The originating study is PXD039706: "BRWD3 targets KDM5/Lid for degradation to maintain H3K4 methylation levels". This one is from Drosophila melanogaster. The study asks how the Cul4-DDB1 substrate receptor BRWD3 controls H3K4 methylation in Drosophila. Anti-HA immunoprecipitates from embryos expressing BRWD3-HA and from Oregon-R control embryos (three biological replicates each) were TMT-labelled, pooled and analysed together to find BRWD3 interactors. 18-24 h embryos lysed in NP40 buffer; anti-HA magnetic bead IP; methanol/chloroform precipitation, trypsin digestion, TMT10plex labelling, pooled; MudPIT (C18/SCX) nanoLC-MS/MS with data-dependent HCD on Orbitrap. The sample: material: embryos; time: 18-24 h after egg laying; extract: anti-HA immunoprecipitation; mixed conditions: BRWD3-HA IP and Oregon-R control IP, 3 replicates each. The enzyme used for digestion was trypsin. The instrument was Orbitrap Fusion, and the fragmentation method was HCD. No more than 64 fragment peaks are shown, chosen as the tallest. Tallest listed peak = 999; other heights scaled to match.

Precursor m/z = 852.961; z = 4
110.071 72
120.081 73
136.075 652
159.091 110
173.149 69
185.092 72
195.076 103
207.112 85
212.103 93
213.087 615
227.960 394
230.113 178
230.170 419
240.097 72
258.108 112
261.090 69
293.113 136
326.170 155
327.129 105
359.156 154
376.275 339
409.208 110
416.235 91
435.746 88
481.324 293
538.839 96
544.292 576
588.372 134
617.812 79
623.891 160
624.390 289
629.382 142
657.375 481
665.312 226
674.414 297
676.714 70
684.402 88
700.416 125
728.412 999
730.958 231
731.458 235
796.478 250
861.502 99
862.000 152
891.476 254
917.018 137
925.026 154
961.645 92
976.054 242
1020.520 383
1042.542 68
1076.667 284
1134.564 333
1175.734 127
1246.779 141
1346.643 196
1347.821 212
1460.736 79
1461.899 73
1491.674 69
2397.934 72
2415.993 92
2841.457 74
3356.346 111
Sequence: [+229.1629]-GEQIAYENPDITQEMLTAVDEVK[+229.1629]K[+229.1629] (almost certain)
PTMs: a TMT 6/10/11-plex tag on the N-terminus, a TMT 6/10/11-plex tag on K23 and a TMT 6/10/11-plex tag on K24 | Formula: C141[13C]12H249N32[15N]3O49S | Backbone bonds with an ion: 17 of 23 | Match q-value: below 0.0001 | Observed mass: 3407.815 Da
Ions assigned: {"136.08": "imm(Y)", "185.09": "int(PD-CO)", "212.10": "int(NP)", "213.09": "int(PD)", "230.11": "int(TQ)", "230.17": "intact tag", "240.10": "int(EQ-H2O)", "258.11": "int(EQ)", "261.09": "int(EM)", "293.11": "int(YE)", "326.17": "int(PDI)", "327.13": "int(NPD)", "359.16": "int(TQE)", "376.28": "y1", "416.24": "b2", "481.32": "y4^2", "538.84": "y5^2", "544.29": "b3", "588.37": "y6^2", "623.89": "y7^2", "629.38": "a4", "657.38": "b4", "674.41": "y8^2", "700.42": "a5", "728.41": "b5", "730.96": "y9^2", "731.46": "y9^2 iso1", "796.48": "y10^2", "891.48": "b6", "925.03": "y12^2", "961.65": "y4", "1020.52": "b7", "1076.67": "y5", "1134.56": "b8", "1175.73": "y6", "1246.78": "y7", "1346.64": "b10", "1347.82": "y8"}